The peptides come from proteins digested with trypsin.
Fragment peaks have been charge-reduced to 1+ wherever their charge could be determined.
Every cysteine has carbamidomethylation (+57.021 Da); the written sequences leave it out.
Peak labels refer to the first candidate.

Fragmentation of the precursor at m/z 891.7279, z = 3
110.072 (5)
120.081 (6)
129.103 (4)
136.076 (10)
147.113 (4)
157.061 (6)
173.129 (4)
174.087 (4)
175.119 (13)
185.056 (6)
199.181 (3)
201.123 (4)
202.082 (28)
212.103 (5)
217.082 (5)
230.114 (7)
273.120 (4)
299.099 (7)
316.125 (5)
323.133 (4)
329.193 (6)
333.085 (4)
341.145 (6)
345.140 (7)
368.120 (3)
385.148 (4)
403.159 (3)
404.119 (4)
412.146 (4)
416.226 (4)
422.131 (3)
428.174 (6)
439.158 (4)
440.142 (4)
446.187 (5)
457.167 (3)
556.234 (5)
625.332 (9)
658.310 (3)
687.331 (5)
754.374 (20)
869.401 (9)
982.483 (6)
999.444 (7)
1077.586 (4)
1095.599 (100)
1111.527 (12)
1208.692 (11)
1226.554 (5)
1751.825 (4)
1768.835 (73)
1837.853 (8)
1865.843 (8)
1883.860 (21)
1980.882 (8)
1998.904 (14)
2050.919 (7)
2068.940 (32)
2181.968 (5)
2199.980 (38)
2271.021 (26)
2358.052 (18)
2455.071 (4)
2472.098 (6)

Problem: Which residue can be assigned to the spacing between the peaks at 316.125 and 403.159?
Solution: The gap equals 87.034 and corresponds to serine (S), which has a residue mass of 87.032.

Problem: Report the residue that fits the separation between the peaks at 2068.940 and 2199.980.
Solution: The gap equals 131.040 and corresponds to methionine (M), which has a residue mass of 131.040.

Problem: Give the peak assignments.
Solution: y15+ at 1768.84, y19+ at 2199.98, y18+ at 2068.94, b2+ at 202.08, y20+ at 2271.02, y16+ at 1883.86, y6+ at 754.37, y21+ at 2358.05, y1+ at 175.12, y9+ at 1111.53, immonium Y at 136.08, y7+ at 869.40, y5+ at 625.33, y17-NH3+ at 1980.88, y16-H2O+ at 1865.84, b3-NH3+ at 299.10, y18-H2O+ at 2050.92, b2-NH3+ at 185.06, y22+ at 2472.10, y8+ at 982.48, y10+ at 1226.55, internal-ES at 217.08, y19-H2O+ at 2181.97, b3+ at 316.13, y22-NH3+ at 2455.07, a2+ at 174.09, internal-SL-CO at 173.13, internal-SL at 201.12, b4-H2O+ at 385.15, internal-NSA at 273.12, b4+ at 403.16, b5-NH3+ at 457.17

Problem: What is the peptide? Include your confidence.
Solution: SNNSAMANN(deam)GTRVEDEIDESLYSR
Match probability: 90%
Alternative assignments: SNNSAMAN(deam)NGTRVEDEIDESLYSR (prob. 5%)

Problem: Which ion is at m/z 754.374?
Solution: You are looking at y6+ at m/z 754.374, which corresponds to the last 6 residues (ESLYSR), charge 1+.

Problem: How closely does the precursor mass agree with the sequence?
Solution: Expected m/z 891.7279; deviation -0.1 ppm.